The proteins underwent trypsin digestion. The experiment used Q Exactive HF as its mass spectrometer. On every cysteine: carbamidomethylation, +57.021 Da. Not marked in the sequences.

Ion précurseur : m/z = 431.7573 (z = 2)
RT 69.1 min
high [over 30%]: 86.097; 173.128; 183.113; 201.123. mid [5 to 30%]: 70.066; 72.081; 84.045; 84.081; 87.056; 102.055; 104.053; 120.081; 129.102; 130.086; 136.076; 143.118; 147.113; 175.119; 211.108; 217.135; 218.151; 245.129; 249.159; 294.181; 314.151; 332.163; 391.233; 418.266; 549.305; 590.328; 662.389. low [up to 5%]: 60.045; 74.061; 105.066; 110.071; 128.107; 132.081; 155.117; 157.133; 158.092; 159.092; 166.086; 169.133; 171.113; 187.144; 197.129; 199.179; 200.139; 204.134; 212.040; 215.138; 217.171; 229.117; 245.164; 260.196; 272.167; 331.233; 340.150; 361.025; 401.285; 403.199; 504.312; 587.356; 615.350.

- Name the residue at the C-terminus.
  Residue: lysine (K).

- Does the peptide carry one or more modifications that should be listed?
  None.

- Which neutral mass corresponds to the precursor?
  861.500 Da, i.e. (m/z − 1.00728) × 2.

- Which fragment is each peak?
  y1 +K	147.113
y2 +A	218.151
y3 +L	331.233
y4 +S	418.266
y6 +ML	662.389
b2 +SL	201.123
b3 +M	332.163
y1-H2O	129.102
y1-NH3	130.086
y2-H2O	200.139
b2-H2O	183.113
b3-H2O	314.151
a1	60.045
a2	173.128
internal LM-CO	217.135
internal LM	245.129
immonium K-NH3	84.081
immonium L/I	86.097
immonium M	104.053

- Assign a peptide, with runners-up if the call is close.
  SLMLSLAK [almost certain, 99%]

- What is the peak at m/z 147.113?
  m/z 147.113 corresponds to y1, i.e. the last residue (K), charge 1+.

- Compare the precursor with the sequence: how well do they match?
  The calculated m/z is 431.7570, so the error is +0.8 ppm.

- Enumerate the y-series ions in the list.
  y1, y2, y3, y4 and y6.

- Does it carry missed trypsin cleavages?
  None were missed.